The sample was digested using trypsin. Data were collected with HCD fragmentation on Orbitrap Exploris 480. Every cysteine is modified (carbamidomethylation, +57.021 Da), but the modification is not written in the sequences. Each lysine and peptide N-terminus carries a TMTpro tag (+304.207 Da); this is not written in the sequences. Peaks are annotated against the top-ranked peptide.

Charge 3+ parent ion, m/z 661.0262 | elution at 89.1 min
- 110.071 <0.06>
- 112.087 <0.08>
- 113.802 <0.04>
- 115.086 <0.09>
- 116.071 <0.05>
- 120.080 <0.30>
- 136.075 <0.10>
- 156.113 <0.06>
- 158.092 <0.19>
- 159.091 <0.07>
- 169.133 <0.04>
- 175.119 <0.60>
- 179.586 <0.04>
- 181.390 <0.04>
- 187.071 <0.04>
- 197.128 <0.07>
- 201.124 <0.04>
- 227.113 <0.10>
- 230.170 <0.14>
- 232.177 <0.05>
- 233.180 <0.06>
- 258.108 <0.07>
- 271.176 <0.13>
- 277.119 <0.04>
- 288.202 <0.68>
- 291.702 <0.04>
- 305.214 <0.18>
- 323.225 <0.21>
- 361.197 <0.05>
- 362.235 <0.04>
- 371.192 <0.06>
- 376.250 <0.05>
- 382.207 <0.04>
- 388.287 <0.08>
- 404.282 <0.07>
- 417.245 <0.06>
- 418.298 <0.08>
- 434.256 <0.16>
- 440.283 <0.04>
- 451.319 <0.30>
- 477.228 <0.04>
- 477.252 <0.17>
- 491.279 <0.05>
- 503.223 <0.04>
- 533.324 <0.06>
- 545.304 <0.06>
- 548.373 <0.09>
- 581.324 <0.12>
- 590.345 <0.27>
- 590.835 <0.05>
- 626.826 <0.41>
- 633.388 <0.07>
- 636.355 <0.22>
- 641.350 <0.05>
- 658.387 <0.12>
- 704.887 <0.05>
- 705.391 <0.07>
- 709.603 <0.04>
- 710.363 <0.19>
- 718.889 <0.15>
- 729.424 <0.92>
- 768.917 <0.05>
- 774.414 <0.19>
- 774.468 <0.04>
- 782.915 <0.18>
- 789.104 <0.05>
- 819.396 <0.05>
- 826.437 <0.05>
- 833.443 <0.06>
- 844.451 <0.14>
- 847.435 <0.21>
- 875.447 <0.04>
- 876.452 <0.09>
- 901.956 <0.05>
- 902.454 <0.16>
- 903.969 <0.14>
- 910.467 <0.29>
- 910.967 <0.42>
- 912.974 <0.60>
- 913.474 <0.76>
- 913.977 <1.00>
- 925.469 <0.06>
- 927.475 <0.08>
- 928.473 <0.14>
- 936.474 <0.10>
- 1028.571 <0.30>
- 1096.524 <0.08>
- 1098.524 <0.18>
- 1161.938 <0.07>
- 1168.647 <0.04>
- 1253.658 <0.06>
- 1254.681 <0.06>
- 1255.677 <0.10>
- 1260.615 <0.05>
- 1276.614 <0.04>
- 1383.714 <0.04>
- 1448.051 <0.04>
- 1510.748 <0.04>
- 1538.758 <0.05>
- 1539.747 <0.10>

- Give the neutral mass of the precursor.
  Using (m/z − 1.00728) × 3, the mass is 1980.057 Da.

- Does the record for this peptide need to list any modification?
  No, there is none to report.

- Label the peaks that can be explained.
  y1 175.119, y2 288.202, y3 417.245, y4 545.304, y5 658.387, y6 729.424, y7 844.451, y9 1028.571, y11^2 636.355, y13^2 774.414, b1 434.256, b2 581.324, b3 710.363, b5^2 477.252, b8^2 626.826, b10^2 718.889, b11^2 782.915, b12^2 847.435, y1-NH3 158.092, y2-NH3 271.176, y7-H2O 826.437, y11-NH3 1254.681, y12-NH3 1383.714, b5-NH3 936.474, internal AD 187.071, internal QE 258.108, internal FE 277.119, internal LQE 371.192, R-NH3 immonium 112.087, F immonium 120.080, intact tag 305.214

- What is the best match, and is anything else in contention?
  EFESRLADALQELR
Reliability: very high